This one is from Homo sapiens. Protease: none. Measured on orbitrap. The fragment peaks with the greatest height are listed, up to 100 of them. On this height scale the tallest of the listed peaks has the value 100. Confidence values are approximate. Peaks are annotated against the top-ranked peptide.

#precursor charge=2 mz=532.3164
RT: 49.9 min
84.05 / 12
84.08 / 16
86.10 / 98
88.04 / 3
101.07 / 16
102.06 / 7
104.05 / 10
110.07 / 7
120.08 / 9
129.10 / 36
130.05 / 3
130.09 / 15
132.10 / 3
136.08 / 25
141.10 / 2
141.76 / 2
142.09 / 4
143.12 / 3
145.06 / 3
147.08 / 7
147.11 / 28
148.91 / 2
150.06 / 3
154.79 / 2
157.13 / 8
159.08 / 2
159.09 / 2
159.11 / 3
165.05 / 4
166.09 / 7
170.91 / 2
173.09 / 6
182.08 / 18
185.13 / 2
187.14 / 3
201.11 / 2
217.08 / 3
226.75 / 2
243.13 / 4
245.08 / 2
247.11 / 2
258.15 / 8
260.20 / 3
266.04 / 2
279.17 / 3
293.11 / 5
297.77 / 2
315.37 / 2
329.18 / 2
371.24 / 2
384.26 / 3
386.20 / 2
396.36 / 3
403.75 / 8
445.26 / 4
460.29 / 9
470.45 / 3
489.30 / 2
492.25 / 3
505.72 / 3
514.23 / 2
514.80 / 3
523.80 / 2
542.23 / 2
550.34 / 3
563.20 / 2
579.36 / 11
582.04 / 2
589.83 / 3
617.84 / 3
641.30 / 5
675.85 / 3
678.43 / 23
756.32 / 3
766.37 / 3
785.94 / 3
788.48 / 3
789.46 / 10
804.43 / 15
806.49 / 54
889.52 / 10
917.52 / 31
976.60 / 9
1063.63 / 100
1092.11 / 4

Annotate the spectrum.
84.05 [Imm-Q-NH3], 84.08 [Imm-K-NH3], 86.10 [Imm-L/I], 101.07 [Imm-Q], 129.10 [y1-H2O], 130.09 [y1-NH3], 136.08 [Imm-Y], 145.06 [b2], 147.11 [y1], 258.15 [b3], 260.20 [y2], 386.20 [b4], 403.75 [y6(2+)], 460.29 [y7(2+)], 523.80 [prec-NH3(2+)], 579.36 [y4], 678.43 [y5], 789.46 [y6-NH3], 804.43 [b7], 806.49 [y6], 917.52 [b8], 976.60 [y8], 1063.63 [prec]

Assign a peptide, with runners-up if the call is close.
SGIQVRYLK, probability 99%

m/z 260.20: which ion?
The peak at m/z 260.20 is the ion y2, which here means the last 2 residues (LK), charge 1+.